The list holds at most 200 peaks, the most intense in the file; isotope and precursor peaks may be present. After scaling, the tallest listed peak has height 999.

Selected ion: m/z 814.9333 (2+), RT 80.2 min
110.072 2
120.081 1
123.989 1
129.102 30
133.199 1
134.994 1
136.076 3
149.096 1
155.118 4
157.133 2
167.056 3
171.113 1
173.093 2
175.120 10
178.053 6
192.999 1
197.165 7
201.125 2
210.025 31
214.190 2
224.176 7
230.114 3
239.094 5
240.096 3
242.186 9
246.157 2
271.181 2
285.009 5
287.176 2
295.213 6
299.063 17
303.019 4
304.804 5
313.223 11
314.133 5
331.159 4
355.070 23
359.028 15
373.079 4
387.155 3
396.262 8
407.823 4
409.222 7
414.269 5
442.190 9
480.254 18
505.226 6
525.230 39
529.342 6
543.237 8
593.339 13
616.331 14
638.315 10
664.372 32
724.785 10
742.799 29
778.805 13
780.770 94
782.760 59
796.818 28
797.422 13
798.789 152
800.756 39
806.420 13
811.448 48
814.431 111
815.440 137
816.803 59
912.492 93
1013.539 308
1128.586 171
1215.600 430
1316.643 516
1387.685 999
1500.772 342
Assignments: 175.12 y1, 246.16 y2, 409.22 y3, 480.25 y4, 593.34 y5, 664.37 y6, 811.45 y7, 912.49 y8, 1013.54 y9, 1215.60 y11, 1316.64 y12, 1387.69 y13, 1500.77 y14, 242.19 b2, 313.22 b3, 414.27 b4, 616.33 b6, 224.18 b2-H2O, 295.21 b3-H2O, 396.26 b4-H2O, 214.19 a2, 806.42 parent-NH3++, 173.09 internal-AT, 120.08 imm. F, 136.08 imm. Y
Top hit: KLATSDTTFALAYAR
Conf.: 99%
Could also be: -
Calculated monoisotopic mass: 1627.8570 Da | Intensity explained: 71% | Observed mass: 1627.852 Da

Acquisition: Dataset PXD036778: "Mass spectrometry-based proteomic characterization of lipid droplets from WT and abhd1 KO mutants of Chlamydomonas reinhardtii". Sample: Chlamydomonas reinhardtii. Recorded for this sample: material: isolated lipid droplets; treatment: nitrogen starvation; genotype: abhd1-1 knockout. The sample was digested using trypsin. Instrument for these spectra: Q Exactive HF.